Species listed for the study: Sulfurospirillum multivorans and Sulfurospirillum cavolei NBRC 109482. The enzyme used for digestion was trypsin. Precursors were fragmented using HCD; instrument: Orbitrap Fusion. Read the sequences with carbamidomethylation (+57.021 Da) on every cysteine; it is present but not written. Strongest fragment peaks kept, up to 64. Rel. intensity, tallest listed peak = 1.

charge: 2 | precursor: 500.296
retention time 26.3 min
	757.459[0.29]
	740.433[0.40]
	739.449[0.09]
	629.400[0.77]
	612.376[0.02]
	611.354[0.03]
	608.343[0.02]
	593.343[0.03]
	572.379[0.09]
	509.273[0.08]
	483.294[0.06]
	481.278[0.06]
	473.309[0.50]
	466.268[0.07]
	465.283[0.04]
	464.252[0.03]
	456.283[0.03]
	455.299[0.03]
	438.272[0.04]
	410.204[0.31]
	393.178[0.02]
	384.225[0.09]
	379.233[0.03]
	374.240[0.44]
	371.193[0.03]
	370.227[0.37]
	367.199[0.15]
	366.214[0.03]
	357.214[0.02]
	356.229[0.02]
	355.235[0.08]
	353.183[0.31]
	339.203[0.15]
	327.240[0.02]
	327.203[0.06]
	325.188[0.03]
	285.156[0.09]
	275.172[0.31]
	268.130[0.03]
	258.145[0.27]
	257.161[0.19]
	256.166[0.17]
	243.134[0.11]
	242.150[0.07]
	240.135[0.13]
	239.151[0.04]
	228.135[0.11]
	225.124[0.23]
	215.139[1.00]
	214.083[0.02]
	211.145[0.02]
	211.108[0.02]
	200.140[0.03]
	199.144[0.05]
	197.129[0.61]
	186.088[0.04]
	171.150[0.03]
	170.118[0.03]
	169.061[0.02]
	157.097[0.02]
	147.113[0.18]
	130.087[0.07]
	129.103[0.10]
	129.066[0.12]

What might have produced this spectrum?
EIQGVVVQK
Confidence: 99%

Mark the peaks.
a2: 215.139
y6: 629.400
y4: 473.309
y3: 374.240
y7-17: 740.433
y2: 275.172
b3-18: 353.183
b4-18: 410.204
y7: 757.459
y2-17: 258.145
b2-18: 225.124
y2-18: 257.161
y1: 147.113
int GVV: 256.166
int VQ: 228.135
b2: 243.134
y1-18: 129.103
int QGVV: 384.225
y5: 572.379
int QGV: 285.156
int GVVV: 355.235
b5-18: 509.273
int IQ: 242.150
y1-17: 130.087
int VVQ: 327.203
int VV: 199.144
int QG: 186.088
y4-17: 456.283
int VV-28: 171.150
int VQ-28: 200.140
y4-18: 455.299
y7^2: 379.233
b3: 371.193
y6-17: 612.376
b6-18: 608.343
int GV: 157.097
y3-17: 357.214
y3-18: 356.229

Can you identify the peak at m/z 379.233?
What appears at m/z 379.233 is y7^2, namely the last 7 residues (QGVVVQK), charge 2+.

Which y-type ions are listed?
y1, y2, y3, y4, y5, y6 and y7.